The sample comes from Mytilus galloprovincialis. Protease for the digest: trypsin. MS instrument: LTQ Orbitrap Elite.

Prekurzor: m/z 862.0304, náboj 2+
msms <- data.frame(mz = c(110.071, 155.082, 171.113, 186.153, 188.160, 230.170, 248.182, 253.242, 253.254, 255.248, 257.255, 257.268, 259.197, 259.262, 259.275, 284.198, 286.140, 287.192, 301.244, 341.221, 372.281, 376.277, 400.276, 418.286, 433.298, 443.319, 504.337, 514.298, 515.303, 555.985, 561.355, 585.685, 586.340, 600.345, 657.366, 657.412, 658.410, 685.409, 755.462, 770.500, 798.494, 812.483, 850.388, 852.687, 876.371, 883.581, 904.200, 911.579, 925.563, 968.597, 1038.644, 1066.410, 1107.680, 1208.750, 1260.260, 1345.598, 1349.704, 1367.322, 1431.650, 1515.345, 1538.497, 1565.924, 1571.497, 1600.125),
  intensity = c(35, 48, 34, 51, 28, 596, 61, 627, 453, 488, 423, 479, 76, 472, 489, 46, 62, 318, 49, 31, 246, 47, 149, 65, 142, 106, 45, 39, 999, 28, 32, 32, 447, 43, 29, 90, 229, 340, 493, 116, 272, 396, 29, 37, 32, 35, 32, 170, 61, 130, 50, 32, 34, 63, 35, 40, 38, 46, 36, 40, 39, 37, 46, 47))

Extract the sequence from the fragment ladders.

The precursor is at m/z 862.0304, its charge is 2+, and its neutral mass is 1722.046 Da.

The y series goes from the C-terminus, and its starting value is water plus a proton (19.018):
y1 376.277: +357.259 = K(+229.16)
y2 433.298: +57.021 = G
y3 504.337: +71.039 = A
y4 561.355: +57.018 = G
y5 658.410: +97.055 = P
y6 755.462: +97.052 = P
y7 812.483: +57.021 = G
y8 925.563: +113.080 = L/I
y9 1038.644: +113.081 = L/I
y11 1208.750: +170.106 = a gap that could be A + V, or G + L/I
What is left from the last y ion to MH+: 514.30 = a gap that could be E + R, or V + W, after taking off the terminal +229.16

b series (read from the N-terminus; start 1.007, a proton):
b1 287.192: +286.185 = G with the terminal +229.16
b2 400.276: +113.084 = L/I
b3 515.303: +115.027 = a mass that would fit D
b4 586.340: +71.037 = A
b5 685.409: +99.069 = V
b6 798.494: +113.085 = L/I
b7 911.579: +113.085 = L/I
b8 968.597: +57.018 = G

These singly charged ions give only part of the sequence: (+229.16)-GL(115.027 Da)AVLLGPPGAGK(+229.16). L stands for leucine or isoleucine, which have the same mass.

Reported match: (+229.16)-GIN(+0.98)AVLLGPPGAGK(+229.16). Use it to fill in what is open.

115.027 = N(+0.98) (calculated 115.027)
Calculated mass 1722.045 Da; observed 1722.046 Da.

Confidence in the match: 0.99
Peak labels: 376.28: y1 | 433.30: y2 | 504.34: y3 | 561.36: y4 | 658.41: y5 | 755.46: y6 | 812.48: y7 | 925.56: y8 | 1038.64: y9 | 1208.75: y11 | 287.19: b1 | 400.28: b2 | 515.30: b3 | 586.34: b4 | 685.41: b5 | 798.49: b6 | 911.58: b7 | 968.60: b8 | 259.20: a1 | 372.28: a2 | 657.41: a5 | 770.50: a6 | 883.58: a7 | 155.08: int GP | 171.11: int AV | 284.20: int AVL | 286.14: int N(+0.98)AV | 230.17: whole tag